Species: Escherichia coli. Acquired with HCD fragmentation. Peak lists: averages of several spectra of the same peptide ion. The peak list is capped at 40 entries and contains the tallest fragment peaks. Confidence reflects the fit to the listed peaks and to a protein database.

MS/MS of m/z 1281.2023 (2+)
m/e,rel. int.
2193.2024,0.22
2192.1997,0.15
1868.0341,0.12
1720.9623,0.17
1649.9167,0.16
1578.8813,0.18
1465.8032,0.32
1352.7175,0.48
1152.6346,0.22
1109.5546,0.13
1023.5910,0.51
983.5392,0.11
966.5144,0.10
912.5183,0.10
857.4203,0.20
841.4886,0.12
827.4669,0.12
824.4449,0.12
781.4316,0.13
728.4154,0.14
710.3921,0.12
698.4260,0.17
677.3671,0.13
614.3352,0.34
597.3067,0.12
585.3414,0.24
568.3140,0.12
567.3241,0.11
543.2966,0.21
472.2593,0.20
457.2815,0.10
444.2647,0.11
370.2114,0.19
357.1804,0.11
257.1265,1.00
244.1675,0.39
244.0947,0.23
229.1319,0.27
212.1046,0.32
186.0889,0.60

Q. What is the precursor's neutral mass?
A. The calculation (m/z − 1.00728) × 2 returns 2560.390 Da.

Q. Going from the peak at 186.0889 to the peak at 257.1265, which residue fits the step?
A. For a gap of 71.0376, the match is alanine (A), with residue mass 71.0371.

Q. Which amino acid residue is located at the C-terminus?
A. Lysine, symbol K.

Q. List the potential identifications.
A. NAALPNLFAALLAEEPVEIQNVPK - firm

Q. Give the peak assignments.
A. b2 at 186.0889, int. PN at 212.1046, a3 at 229.1319, y2 at 244.1675, b3 at 257.1265, b4 at 370.2114, y4 at 457.2815, int. PNLF at 472.2593, int. PNLFA at 543.2966, int. PVEIQ at 567.3241, y5-NH3 at 568.3140, y5 at 585.3414, int. PNLFAA at 614.3352, b7-NH3 at 677.3671, y6 at 698.4260, y14-NH3++ at 781.4316, b8-NH3 at 824.4449, y7 at 827.4669, b10-NH3 at 966.5144, b10 at 983.5392, y9 at 1023.5910, y10 at 1152.6346, y12 at 1352.7175, y13 at 1465.8032, y14 at 1578.8813, y15 at 1649.9167, y16 at 1720.9623, y17 at 1868.0341, y20 at 2192.1997, y20 isotope at 2193.2024

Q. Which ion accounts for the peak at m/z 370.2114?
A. What appears at m/z 370.2114 is b4, namely the first 4 residues (NAAL), charge 1+.

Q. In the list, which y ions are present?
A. y2, y4, y5, y6, y7, y9, y10, y12, y13, y14, y15, y16, y17 and y20.

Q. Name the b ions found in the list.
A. b2, b3, b4 and b10.